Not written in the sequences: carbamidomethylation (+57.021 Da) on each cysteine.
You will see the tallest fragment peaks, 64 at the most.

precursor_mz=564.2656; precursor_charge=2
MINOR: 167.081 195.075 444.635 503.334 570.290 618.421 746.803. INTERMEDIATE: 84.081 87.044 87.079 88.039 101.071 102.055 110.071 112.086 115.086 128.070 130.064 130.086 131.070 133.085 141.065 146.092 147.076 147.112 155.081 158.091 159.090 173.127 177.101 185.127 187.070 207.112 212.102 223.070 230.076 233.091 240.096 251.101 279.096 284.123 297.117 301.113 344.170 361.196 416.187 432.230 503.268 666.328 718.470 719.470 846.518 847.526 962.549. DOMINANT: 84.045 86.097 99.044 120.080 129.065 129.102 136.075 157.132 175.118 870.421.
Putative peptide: EQGFYAAWR (99%)
Mods: none
Calculated mass: 1126.5196 Da
Cleavages seen: 6 of 8
Protein match: Probable inorganic carbon transporter subunit DabA (dabA, A0A0K2GK39)
Protein positions: 220-228
Species: Nitrospira moscoviensis
Peaks accounted for: 136.075 imm Y, 120.080 imm F, 175.118 y1, 84.045 imm E-H2O, 870.421 y7, 666.328 y5, 240.096 b2-H2O, 503.268 y4, 297.117 b3-H2O, 102.055 a1, 432.230 y3, 101.071 imm Q, 344.170 y2-NH3, 112.086 imm R-NH3, 159.090 imm W, 158.091 y1-NH3, 361.196 y2

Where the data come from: Organism of origin: Nitrospira moscoviensis. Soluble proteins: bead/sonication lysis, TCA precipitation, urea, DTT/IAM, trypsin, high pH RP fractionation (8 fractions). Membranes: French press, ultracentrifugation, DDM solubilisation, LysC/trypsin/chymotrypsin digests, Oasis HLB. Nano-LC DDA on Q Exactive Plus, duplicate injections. Experimental condition: run type: fraction series; strain: M-1; genome: NZ_CP011801.1; material: cells; medium: NOB mineral salts medium with nitrite; setting: membrane bioreactor, steady state; extract: soluble protein fraction, high pH reversed-phase fractionated; fraction: high pH fraction 4. Peptides were generated by digestion with trypsin.